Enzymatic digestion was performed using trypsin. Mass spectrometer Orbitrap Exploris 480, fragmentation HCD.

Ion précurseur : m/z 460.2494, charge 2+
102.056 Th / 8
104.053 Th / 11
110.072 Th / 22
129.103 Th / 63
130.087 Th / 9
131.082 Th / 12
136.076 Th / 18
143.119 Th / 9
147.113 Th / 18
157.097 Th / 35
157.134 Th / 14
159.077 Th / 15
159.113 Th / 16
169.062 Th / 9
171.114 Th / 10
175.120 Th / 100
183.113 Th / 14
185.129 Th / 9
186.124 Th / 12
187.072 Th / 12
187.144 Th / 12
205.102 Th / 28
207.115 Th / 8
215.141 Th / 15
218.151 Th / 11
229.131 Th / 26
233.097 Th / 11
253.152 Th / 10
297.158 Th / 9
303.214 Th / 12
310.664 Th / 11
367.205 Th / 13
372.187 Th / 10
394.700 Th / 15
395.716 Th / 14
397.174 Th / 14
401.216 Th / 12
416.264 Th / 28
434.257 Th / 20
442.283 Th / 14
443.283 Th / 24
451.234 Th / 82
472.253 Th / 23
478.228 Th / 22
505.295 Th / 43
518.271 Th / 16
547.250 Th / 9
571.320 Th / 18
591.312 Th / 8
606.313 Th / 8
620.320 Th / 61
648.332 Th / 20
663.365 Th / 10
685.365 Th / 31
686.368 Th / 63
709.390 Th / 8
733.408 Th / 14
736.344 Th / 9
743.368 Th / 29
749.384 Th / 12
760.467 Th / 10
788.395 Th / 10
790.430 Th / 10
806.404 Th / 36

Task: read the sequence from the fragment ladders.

The uncharged mass of the precursor at m/z 460.2494 (2+) is 918.484 Da.

The y series goes from the C-terminus, and its starting value is water plus a proton (19.018):
y1 175.120: +156.102 = R
y 478.228: +303.108 = an open gap
y 591.312: +113.084 = L/I
y 648.332: +57.020 = G
y 749.384: +101.052 = T
y 806.404: +57.020 = G
How far from the last y ion to MH+? 113.09 = L/I

Partial sequence: LGTGL<303.108>R. L is written for L/I.

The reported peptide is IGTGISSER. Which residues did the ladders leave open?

- SSE: calculated 303.107, observed 303.108
Peptide mass: 918.477 Da (calculated).

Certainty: near certain
Assigned peaks:
mz,ion
175.120,y1
806.404,y8
478.228,y4
648.332,y6
394.700,y8-H2O++
749.384,y7
171.114,b2
788.395,y8-H2O
143.119,a2
102.056,immonium E
591.312,y5
Probable second peptide in the scan: EGLDAMKR, charge 2, m/z 460.24; its peaks: b2 187.072, y2 303.214, y3 434.257, y4 505.295, y5 620.320, y6 733.408, y7 790.430